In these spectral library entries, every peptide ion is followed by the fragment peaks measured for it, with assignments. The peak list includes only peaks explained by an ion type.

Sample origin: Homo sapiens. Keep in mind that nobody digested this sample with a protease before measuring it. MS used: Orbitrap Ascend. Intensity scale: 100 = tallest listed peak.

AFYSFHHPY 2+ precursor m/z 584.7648
* (120.081, 45) imm F
* (136.076, 94) imm Y
* (191.118, 43) a2
* (279.135, 29) y2
* (416.193, 13) y3
* (509.227, 12) internal SFHH
* (535.229, 12) internal YSFH
* (787.353, 34) y6
* (890.393, 13) b7
* (950.420, 100) y7
* (1097.485, 14) y8
Match probability: 99%